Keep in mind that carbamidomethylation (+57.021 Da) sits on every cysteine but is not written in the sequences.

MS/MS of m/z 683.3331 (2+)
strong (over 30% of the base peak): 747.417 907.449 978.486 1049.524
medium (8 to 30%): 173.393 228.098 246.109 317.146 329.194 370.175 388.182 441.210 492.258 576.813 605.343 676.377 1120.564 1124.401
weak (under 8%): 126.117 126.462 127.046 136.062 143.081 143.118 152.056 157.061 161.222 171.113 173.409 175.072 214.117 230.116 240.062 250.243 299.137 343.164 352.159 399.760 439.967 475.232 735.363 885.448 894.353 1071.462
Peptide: SSAAAACAALYGPR
Assignment confidence: 99%
Modifications: only the fixed ones
Formula: C57H92N18O19S
Calculated monoisotopic mass: 1364.6507 Da
Intensity explained: 79%
Bond coverage: 10 of 13
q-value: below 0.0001
From protein: Citrate synthase (aarA, A0A0D8FWD8)
Residues: 249-262
Termini: one end was not made by the enzyme
Order not fixed by the main ion series: G12-R14
Peak labels: y3 at 329.194, y4 at 492.258, y5 at 605.343, y6 at 676.377, y7 at 747.417, y8 at 907.449, y9 at 978.486, y10 at 1049.524, y11 at 1120.564, b2 at 175.072, b3 at 246.109, b4 at 317.146, b5 at 388.182, y4-NH3 at 475.232, b2-H2O at 157.061, b3-H2O at 228.098, b4-H2O at 299.137, b5-H2O at 370.175, b6-H2O at 441.210, internal-AA at 143.081, internal-AAA at 214.117, internal-SAA at 230.116

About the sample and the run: The sample is from Ferrimicrobium acidiphilum DSM 19497. Recorded for this sample: run type: fraction series; strain: DSM 19497; material: cells; fraction: basic reverse phase fraction 08. The protein sample was treated with trypsin for digestion. Fragmentation was carried out by HCD, with Orbitrap Fusion as the instrument.